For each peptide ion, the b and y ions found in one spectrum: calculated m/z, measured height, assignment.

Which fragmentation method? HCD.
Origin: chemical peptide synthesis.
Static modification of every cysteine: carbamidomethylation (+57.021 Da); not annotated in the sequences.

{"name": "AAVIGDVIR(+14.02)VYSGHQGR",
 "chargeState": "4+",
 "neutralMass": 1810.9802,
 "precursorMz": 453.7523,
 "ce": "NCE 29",
 "masses": [143.081, 232.140, 242.150, 249.133, 321.159, 360.199, 429.242, 467.585, 486.592, 497.258, 524.286, 537.284, 554.279, 593.826, 641.311, 643.360, 700.873, 729.384, 785.926, 804.375],
 "heights": [9, 1, 7, 2, 1, 4, 4, 3, 37, 2, 17, 3, 3, 9, 6, 14, 13, 100, 17, 2],
 "ion": ["b2", "y2", "b3", "y4(2+)", "y6(2+)", "y3", "y11(3+)", "y12(3+)", "y13(3+)", "y4", "y14(3+)", "y9(2+)", "y5", "y10(2+)", "y6", "y11(2+)", "y12(2+)", "y13(2+)", "y14(2+)", "y7"]}

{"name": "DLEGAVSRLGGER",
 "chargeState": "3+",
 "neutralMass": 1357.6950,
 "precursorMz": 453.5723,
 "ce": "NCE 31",
 "masses": [175.119, 229.118, 387.714, 418.204, 437.249, 472.767, 501.278, 531.289, 565.799],
 "heights": [9, 12, 9, 3, 9, 7, 72, 4, 100],
 "ion": ["y1", "b2", "y7(2+)", "y4", "y8(2+)", "y9(2+)", "y10(2+)", "y5", "y11(2+)"]}

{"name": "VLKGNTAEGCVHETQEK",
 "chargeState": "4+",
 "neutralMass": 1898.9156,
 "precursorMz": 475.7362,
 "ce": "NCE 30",
 "masses": [147.113, 199.642, 213.160, 276.155, 386.185, 398.276, 435.719, 505.262, 515.735, 544.245, 563.262, 600.956, 608.767, 613.367, 634.304, 644.285, 684.404, 694.809, 771.363, 870.432, 1030.499, 1087.484],
 "heights": [18, 4, 16, 6, 18, 3, 10, 16, 8, 100, 31, 16, 45, 3, 16, 53, 3, 12, 37, 10, 3, 8],
 "ion": ["y1", "b4(2+)", "b2", "y2", "y6(2+)", "b4", "y7(2+)", "y4", "y8(2+)", "y9(2+)", "y15(3+)", "y16(3+)", "y10(2+)", "b6", "y5", "y11(2+)", "b7", "y12(2+)", "y6", "y7", "b10", "y9"]}